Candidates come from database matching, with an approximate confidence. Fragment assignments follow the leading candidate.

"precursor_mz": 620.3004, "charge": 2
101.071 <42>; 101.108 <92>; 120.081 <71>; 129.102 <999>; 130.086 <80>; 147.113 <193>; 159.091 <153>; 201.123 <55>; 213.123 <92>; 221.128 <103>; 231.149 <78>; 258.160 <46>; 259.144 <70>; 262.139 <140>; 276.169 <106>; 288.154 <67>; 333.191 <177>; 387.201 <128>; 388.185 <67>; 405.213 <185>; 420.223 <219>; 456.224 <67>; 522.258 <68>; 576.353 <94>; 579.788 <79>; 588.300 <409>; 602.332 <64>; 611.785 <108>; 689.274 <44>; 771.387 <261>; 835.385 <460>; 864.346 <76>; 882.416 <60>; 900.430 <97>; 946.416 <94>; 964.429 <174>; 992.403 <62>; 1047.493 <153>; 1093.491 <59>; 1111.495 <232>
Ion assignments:
  147.113 y1
  262.139 y2
  522.258 y4
  835.385 y7
  964.429 y8
  1111.495 y9
  276.169 b2
  405.213 b3
  1093.491 b9
  129.102 y1-H2O
  130.086 y1-NH3
  771.387 y7-CH4SO
  900.430 y8-CH4SO
  946.416 y8-H2O
  1047.493 y9-CH4SO
  258.160 b2-H2O
  259.144 b2-NH3
  387.201 b3-H2O
  388.185 b3-NH3
  101.108 a1
  588.300 parent-CH4SO 2+
  611.785 parent-NH3 2+
  120.081 immonium F
Proposed sequence: KFEPSEM[+15.9949]IDK [very strong, 99%]
Modified residues: oxidation on M7
Mass error: +0.8 ppm
Share of listed intensity explained: 74%
Cleavages seen: 6 of 9
Organism: Marchantia polymorpha
Observed mass: 1238.586 Da
Order not fixed by the main ion series: P4-E6, M7-I8

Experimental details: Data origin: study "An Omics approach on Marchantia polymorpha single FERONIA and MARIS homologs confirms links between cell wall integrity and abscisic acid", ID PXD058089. The sample was prepared from Marchantia polymorpha. Experimental condition: run type: fraction series; material: thallus with rhizoids; pooled conditions: Tak-1, Tak-2, Mpfer-1, Mpmri-1; extract: strong cation exchange fractionation; fraction: SCX fraction 6. Digestion enzyme: trypsin. Mass spectrometer Q Exactive Plus, fragmentation HCD.